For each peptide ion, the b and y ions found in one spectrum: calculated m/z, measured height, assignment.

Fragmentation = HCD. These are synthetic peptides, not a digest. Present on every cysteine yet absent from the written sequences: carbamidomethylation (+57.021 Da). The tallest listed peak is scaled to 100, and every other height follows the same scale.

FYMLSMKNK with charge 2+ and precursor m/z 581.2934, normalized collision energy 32
(147.113 100) = y1
(261.156 7) = y2
(311.139 40) = b2
(507.759 12) = y8++
(520.291 8) = y4
(607.323 34) = y5
(720.407 28) = y6
(851.448 52) = y7
(1014.511 11) = y8
(1015.474 10) = b8

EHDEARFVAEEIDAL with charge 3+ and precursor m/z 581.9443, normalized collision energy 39
(132.102 100) = y1
(203.139 36) = y2
(267.109 62) = b2
(369.662 4) = b6++
(382.136 15) = b3
(443.196 12) = b7++
(492.730 14) = b8++
(511.178 3) = b4
(528.249 31) = b9++
(592.770 36) = b10++
(657.291 15) = b11++
(738.317 5) = b6
(885.385 7) = b7
(984.453 10) = b8
(1055.490 11) = b9
(1184.533 22) = b10
(1313.576 20) = b11

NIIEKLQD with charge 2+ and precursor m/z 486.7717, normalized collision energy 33
(134.045 7) = y1
(228.134 55) = b2
(262.103 16) = y2
(341.218 8) = b3
(356.224 4) = b6++
(375.187 16) = y3
(503.282 40) = y4
(632.325 59) = y5
(745.409 100) = y6

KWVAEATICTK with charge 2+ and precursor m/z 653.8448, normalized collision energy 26
(147.113 6) = y1
(248.160 12) = y2
(315.182 21) = b2
(408.191 19) = y3
(414.250 28) = b3
(485.287 11) = b4
(521.275 8) = y4
(580.792 1) = b10++
(589.797 15) = y10++
(614.330 12) = b5
(622.323 13) = y5
(685.367 8) = b6
(693.360 27) = y6
(786.414 6) = b7
(822.403 30) = y7
(893.440 82) = y8
(899.499 8) = b8
(992.508 100) = y9
(1059.529 9) = b9
(1160.577 6) = b10
(1178.587 82) = y10

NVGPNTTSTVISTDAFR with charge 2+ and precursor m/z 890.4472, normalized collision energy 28
(175.119 8) = y1
(214.119 32) = b2
(271.140 11) = b3
(322.187 5) = y2
(368.193 1) = b4
(393.224 19) = y3
(482.236 5) = b5
(508.251 13) = y4
(583.283 7) = b6
(609.299 15) = y5
(684.331 3) = b7
(696.331 82) = y6
(755.381 65) = y14++
(771.363 1) = b8
(783.892 100) = y15++
(809.415 83) = y7
(833.426 17) = y16++
(908.484 41) = y8
(971.479 4) = b10
(1009.531 45) = y9
(1084.563 3) = b11
(1096.563 82) = y10
(1197.611 64) = y11
(1298.659 27) = y12
(1412.702 9) = y13
(1509.754 18) = y14
(1566.776 23) = y15

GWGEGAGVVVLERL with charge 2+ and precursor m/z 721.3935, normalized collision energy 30
(244.108 63) = b2
(288.203 13) = y2
(301.130 28) = b3
(417.246 16) = y3
(430.172 13) = b4
(487.194 3) = b5
(530.330 34) = y4
(558.231 11) = b6
(615.252 4) = b7
(629.398 45) = y5
(692.883 4) = y13++
(714.321 7) = b8
(728.466 85) = y6
(813.389 5) = b9
(827.535 20) = y7
(884.556 100) = y8
(955.594 30) = y9
(1012.615 87) = y10
(1141.658 17) = y11
(1198.679 59) = y12

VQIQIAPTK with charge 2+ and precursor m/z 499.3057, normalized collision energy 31
(147.113 26) = y1
(228.134 89) = b2
(248.160 6) = y2
(329.200 2) = y6++
(341.218 9) = b3
(345.213 62) = y3
(385.742 5) = y7++
(416.250 36) = y4
(449.771 4) = y8++
(469.277 4) = b4
(529.334 25) = y5
(657.393 35) = y6
(770.477 100) = y7
(898.536 9) = y8

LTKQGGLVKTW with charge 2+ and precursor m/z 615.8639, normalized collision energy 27
(205.097 100) = y1
(215.139 32) = b2
(306.145 95) = y2
(343.234 21) = b3
(434.240 50) = y3
(444.751 8) = y8++
(463.295 7) = b9++
(471.293 37) = b4
(508.798 100) = y9++
(513.819 78) = b10++
(528.314 11) = b5
(533.308 29) = y4
(559.322 41) = y10++
(585.336 8) = b6
(646.392 49) = y5
(698.420 17) = b7
(703.414 20) = y6
(760.435 55) = y7
(797.488 43) = b8
(888.494 46) = y8
(925.583 40) = b9
(1016.589 31) = y9
(1026.631 13) = b10
(1117.636 4) = y10

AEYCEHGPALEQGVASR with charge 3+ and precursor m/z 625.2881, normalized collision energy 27
(201.087 26) = b2
(262.151 5) = y2
(309.172 3) = y6++
(333.188 21) = y3
(432.257 10) = y4
(489.278 49) = y5
(508.201 3) = b9++
(564.743 3) = b10++
(611.320 10) = y12++
(617.337 46) = y6
(629.264 10) = b11++
(693.293 5) = b12++
(746.379 31) = y7
(755.857 26) = y14++
(837.389 100) = y15++
(847.304 8) = b7
(859.463 10) = y8
(901.910 8) = y16++
(1015.394 21) = b9
(1027.553 5) = y10
(1084.575 8) = y11
(1128.478 15) = b10
(1257.521 15) = b11

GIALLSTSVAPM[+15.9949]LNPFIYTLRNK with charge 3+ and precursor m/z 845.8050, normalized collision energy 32
(147.113 1) = y1
(171.113 25) = b2
(242.150 100) = b3
(261.156 3) = y2
(355.234 53) = b4
(417.257 6) = y3
(468.318 9) = b5
(530.341 4) = y4
(555.350 6) = b6
(576.332 7) = y9++
(631.389 14) = y5
(633.354 2) = y10++
(656.398 2) = b7
(689.896 2) = y11++
(763.413 2) = y12++
(794.452 33) = y6
(811.940 90) = y13++
(847.458 37) = y14++
(896.993 9) = y15++
(907.536 9) = y7
(940.509 13) = y16++
(991.032 10) = y17++
(1034.548 28) = y18++
(1054.604 5) = y8
(1091.090 13) = y19++
(1147.632 3) = y20++
(1151.657 61) = y9
(1265.700 20) = y10
(1378.784 10) = y11
(1525.820 2) = y12
(1622.872 24) = y13
(1693.909 5) = y14